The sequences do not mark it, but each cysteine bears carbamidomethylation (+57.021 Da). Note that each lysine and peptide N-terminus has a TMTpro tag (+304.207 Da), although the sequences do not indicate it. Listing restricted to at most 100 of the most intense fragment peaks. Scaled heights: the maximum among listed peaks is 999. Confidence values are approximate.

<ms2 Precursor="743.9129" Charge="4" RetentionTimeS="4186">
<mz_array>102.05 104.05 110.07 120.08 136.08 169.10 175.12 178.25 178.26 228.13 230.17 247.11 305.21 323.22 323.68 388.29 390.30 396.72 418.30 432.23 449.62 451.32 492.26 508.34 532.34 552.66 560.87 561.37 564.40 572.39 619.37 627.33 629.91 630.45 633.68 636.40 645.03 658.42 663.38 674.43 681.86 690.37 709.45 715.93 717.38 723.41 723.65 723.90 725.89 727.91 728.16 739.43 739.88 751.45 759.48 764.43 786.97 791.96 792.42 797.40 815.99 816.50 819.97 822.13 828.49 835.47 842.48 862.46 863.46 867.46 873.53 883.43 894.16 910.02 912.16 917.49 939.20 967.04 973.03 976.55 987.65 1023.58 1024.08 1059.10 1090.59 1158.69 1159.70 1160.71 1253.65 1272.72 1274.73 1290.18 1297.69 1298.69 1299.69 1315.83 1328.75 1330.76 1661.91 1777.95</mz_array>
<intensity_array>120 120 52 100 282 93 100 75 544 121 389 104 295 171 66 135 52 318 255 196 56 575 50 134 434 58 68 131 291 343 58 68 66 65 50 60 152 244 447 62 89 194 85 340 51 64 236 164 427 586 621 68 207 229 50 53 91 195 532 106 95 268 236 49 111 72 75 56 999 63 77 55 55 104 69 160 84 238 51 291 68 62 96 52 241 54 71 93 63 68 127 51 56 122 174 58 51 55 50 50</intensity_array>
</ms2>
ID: LNMEAINYM[Oxidation]AADGDFKIK
Estimated probability: 90%
Elemental formula: C114[13C]21H217N25[15N]6O38S2
Precursor error: +8.6 ppm
Bond coverage: 16 of 17
Protein match: Galectin-1 (Lgals1, P16045)
Residues: 113-130
Protein's organism: Mus musculus
Measured neutral mass: 2971.622 Da
Order not fixed by the main ion series: F15-K16
Ion assignments: 102.05 is immonium E | 104.05 is immonium M | 120.08 is immonium F | 136.08 is immonium Y | 305.21 is tag ion | 390.30 is a1 | 418.30 is b1 | 451.32 is y1 | 532.34 is b2 | 564.40 is y2 | 572.39 is y4^2 | 629.91 is y5^2 | 658.42 is y6^2 | 663.38 is b3 | 715.93 is y7^2 | 727.91 is prec-CH4SO^4 | 728.16 is prec-CH4SO^4 M+1 | 751.45 is y8^2 | 764.43 is a4 | 786.97 is y9^2 | 792.42 is b4 | 835.47 is a5 | 863.46 is b5 | 976.55 is b6 | 1090.59 is b7 | 1253.65 is b8 | 1315.83 is y6

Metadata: The sample originates from Mus musculus. Recorded for this sample: material: heart. Proteins were digested with trypsin. Which instrument and fragmentation? Orbitrap Fusion Lumos and HCD.